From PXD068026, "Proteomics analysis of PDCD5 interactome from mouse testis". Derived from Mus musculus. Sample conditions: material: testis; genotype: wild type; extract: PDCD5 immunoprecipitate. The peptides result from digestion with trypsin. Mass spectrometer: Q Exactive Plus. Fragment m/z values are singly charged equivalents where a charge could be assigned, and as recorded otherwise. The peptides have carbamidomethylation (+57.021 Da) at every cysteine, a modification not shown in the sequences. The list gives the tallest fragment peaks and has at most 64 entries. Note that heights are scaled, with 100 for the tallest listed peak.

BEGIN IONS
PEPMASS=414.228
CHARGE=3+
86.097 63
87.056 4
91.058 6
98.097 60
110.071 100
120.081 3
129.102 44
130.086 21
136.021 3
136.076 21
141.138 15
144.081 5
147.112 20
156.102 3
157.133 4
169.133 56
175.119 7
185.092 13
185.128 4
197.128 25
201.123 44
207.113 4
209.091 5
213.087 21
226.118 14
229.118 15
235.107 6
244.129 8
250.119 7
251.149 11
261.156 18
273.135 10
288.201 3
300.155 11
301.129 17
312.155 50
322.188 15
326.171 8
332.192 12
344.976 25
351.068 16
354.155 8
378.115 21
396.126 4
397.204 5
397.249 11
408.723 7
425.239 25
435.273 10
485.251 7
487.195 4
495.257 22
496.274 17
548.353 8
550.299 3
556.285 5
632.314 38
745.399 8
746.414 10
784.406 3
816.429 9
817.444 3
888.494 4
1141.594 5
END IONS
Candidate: [Delta:H(2)C(2)]-VADIALHYANK
Certainty: 0.90
Alternative assignments: none
Mods: an acetaldehyde adduct on the N-terminus
Matched intensity: 77%
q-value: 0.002
Neutral mass: 1239.662 Da
Residues the ladder does not order: V1-A2
What each peak is: imm(L/I) at 86.097 | imm(N) at 87.056 | a1 at 98.097 | imm(H) at 110.071 | y1-H2O at 129.102 | y1-NH3 at 130.086 | imm(Y) at 136.076 | y1 at 147.112 | internal IA-CO at 157.133 | a2 at 169.133 | internal IA at 185.128 | b2 at 197.128 | internal DI-CO at 201.123 | internal YA-CO at 207.113 | internal DI at 229.118 | internal YA at 235.107 | y2-NH3 at 244.129 | internal LH at 251.149 | y2 at 261.156 | internal HY-CO at 273.135 | internal ADI at 300.155 | internal HY at 301.129 | b3 at 312.155 | internal ALH at 322.188 | y3 at 332.192 | y7 2+ at 408.723 | b4 at 425.239 | internal IALH at 435.273 | internal ALHY at 485.251 | y4 at 495.257 | b5 at 496.274 | y5 at 632.314 | y6 at 745.399 | b7 at 746.414 | y7 at 816.429